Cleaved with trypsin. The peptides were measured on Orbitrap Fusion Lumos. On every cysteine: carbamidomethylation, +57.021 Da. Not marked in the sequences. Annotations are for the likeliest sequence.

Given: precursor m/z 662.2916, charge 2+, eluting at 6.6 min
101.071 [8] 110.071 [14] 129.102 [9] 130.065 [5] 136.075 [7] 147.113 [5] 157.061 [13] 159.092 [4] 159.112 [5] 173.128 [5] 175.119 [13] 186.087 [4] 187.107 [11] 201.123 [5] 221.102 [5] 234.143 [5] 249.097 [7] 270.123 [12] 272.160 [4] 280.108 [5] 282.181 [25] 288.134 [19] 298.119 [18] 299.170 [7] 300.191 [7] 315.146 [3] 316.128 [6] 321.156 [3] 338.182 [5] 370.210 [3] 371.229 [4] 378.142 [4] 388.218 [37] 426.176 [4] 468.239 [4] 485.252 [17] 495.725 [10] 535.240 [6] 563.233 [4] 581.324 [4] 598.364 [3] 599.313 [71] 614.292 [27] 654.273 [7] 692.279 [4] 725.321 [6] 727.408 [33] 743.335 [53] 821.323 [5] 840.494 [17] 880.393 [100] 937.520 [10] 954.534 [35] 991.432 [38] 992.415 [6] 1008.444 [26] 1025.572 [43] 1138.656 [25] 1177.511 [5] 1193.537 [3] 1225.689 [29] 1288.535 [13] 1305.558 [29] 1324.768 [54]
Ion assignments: y1 (175.12); y2 (338.18); y3 (485.25); y4 (614.29); y5 (743.34); y6 (880.39); y7 (1008.44); b2 (316.13); y2-NH3 (321.16); y5-H2O (725.32); y7-NH3 (991.43); y7-H2O(2+) (495.73); y8-NH3 (1177.51); b2-H2O (298.12); b3-H2O (426.18); b4-H2O (563.23); b5-H2O (692.28); b6-H2O (821.32); a2 (288.13); imm. Q (101.07); imm. H (110.07); imm. Y (136.08); imm. W (159.09)
Proposed peptide: EWQHEEFYR (0.99)
Mods: none
Formula: C61H78N16O18
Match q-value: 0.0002
Residues whose order the peaks leave open: E1-W2